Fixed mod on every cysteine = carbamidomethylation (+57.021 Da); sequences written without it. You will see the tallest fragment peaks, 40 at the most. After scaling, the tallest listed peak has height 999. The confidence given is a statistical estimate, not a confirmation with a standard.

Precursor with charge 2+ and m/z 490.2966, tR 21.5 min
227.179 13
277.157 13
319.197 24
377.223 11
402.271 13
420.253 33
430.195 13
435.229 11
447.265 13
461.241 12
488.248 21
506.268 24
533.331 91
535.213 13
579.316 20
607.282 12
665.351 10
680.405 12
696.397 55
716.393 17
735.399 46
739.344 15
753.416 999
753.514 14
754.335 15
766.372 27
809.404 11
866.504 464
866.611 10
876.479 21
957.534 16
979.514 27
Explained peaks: b2 at 227.179; YI internal at 277.157; y3 at 319.197; y4 at 420.253; GYIT internal at 435.229; b4 at 447.265; y5 at 533.331; y6 at 696.397; y7-H2O at 735.399; y7 at 753.416; y8 at 866.504
Potential peptides:
1. ILGYITATK [very strong]
Modifications: none; Calculated mass: 978.5750 Da; Error: +3.7 ppm; Explained intensity: 84%; Cleavages seen: 6 of 8; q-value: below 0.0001; Neutral mass: 978.579 Da

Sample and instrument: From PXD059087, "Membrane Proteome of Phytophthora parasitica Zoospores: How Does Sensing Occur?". Biological source: Phytophthora nicotianae. Sample conditions: material: zoospore flagella membrane fraction; time: zoospore stage; medium: V8 liquid medium, then 2% water agar for 7 days, zoospores released in water; extract: membrane-enriched (Mem-PER), SDS-PAGE gel band in-gel tryptic digest. Proteolysis: trypsin. For these measurements the instrument was timsTOF Pro.